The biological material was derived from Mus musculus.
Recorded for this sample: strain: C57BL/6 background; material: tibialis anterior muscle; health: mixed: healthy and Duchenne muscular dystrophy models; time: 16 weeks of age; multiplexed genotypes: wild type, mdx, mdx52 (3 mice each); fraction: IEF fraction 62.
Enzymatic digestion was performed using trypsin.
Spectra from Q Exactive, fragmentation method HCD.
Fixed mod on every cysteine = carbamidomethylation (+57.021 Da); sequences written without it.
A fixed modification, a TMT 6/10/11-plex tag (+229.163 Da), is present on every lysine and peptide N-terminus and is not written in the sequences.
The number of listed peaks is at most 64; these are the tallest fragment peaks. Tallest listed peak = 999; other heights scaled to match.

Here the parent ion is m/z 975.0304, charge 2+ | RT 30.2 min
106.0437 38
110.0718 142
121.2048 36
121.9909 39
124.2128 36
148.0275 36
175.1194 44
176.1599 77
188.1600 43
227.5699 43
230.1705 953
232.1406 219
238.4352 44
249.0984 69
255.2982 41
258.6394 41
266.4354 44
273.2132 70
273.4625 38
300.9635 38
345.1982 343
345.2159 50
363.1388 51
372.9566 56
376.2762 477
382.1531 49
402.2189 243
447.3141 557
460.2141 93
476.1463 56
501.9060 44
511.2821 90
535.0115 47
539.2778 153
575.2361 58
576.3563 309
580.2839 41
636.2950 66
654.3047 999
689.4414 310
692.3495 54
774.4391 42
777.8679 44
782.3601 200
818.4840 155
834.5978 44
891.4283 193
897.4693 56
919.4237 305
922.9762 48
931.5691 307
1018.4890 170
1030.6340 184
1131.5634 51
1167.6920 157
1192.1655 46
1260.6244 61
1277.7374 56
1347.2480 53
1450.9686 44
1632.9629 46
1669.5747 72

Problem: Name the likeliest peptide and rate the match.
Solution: DGHDQHVLELEAK
Certainty: 99%

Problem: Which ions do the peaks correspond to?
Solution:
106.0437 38 unassigned
110.0718 142 H immonium
121.2048 36 unassigned
121.9909 39 unassigned
124.2128 36 unassigned
148.0275 36 unassigned
175.1194 44 unassigned
176.1599 77 unassigned
188.1600 43 unassigned
227.5699 43 unassigned
230.1705 953 whole tag
232.1406 219 unassigned
238.4352 44 unassigned
249.0984 69 unassigned
255.2982 41 unassigned
258.6394 41 unassigned
266.4354 44 unassigned
273.2132 70 unassigned
273.4625 38 unassigned
300.9635 38 unassigned
345.1982 343 b1
345.2159 50 unassigned
363.1388 51 unassigned
372.9566 56 unassigned
376.2762 477 y1
382.1531 49 unassigned
402.2189 243 b2
447.3141 557 y2
460.2141 93 b6^2+
476.1463 56 unassigned
501.9060 44 unassigned
511.2821 90 a3
535.0115 47 unassigned
539.2778 153 b3
575.2361 58 unassigned
576.3563 309 y3
580.2839 41 unassigned
636.2950 66 b4-H2O
654.3047 999 b4
689.4414 310 y4
692.3495 54 unassigned
774.4391 42 unassigned
777.8679 44 unassigned
782.3601 200 b5
818.4840 155 y5
834.5978 44 unassigned
891.4283 193 a6
897.4693 56 unassigned
919.4237 305 b6
922.9762 48 unassigned
931.5691 307 y6
1018.4890 170 b7
1030.6340 184 y7
1131.5634 51 b8
1167.6920 157 y8
1192.1655 46 unassigned
1260.6244 61 b9
1277.7374 56 y9-H2O
1347.2480 53 unassigned
1450.9686 44 unassigned
1632.9629 46 unassigned
1669.5747 72 unassigned

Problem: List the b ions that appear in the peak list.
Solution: b1, b2, b3, b4, b5, b6, b7, b8 and b9.